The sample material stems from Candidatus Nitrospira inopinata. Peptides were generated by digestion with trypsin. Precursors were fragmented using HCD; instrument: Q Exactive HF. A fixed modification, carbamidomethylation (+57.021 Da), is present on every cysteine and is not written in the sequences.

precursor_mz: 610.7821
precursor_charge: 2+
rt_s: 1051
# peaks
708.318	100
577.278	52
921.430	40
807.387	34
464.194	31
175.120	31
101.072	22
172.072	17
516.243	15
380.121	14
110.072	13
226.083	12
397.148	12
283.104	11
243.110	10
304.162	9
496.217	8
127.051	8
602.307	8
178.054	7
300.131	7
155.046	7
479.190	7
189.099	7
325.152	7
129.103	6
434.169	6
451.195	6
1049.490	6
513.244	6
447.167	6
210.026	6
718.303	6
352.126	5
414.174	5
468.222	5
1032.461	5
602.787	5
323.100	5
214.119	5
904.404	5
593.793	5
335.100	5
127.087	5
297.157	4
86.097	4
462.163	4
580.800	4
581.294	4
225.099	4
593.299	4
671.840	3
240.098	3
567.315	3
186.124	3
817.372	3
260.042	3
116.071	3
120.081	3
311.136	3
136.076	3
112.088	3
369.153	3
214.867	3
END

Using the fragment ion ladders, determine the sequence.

The precursor at m/z 610.7821 with charge 2+ has a neutral mass of 1219.550 Da.

y series, C-terminal residue first, counted from water plus a proton (19.018):
y1 175.120: +156.102 = R
y2 304.162: +129.042 = E
y3 464.194: +160.032 = C(+57.02)
y4 577.278: +113.084 = L/I
y5 708.318: +131.040 = M
y6 807.387: +99.069 = V
y7 921.430: +114.043 = N
y8 1049.490: +128.060 = Q
From the final y ion to the full peptide (MH+): 171.07 = a gap that may be G + N (this step gives no order)

b series, reading in from the N-terminus, initial value a proton (1.007):
b2 172.072: +171.065 = a gap that may be G + N (this step gives no order)
b3 300.131: +128.059 = Q
b4 414.174: +114.043 = N
b5 513.244: +99.070 = V

Combined: {171.065}QNVMLCER. These steps give only the mass of each gap. Read L as L or I.

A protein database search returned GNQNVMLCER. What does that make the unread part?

- GN: calculated 171.064, observed 171.065
The whole peptide comes to 1219.544 Da, against 1219.550 measured.

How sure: 0.99
Ion assignments:
86.097 immonium L/I
101.072 immonium Q
112.088 immonium R-NH3
155.046 b2-NH3+
172.072 b2+
175.120 y1+
186.124 NV-CO internal
214.119 NV internal
243.110 NQ internal
283.104 b3-NH3+
300.131 b3+
304.162 y2+
397.148 b4-NH3+
414.174 b4+
447.167 y3-NH3+
464.194 y3+
496.217 b5-NH3+
513.244 b5+
516.243 y8-H2O++
577.278 y4+
708.318 y5+
807.387 y6+
904.404 y7-NH3+
921.430 y7+
1032.461 y8-NH3+
1049.490 y8+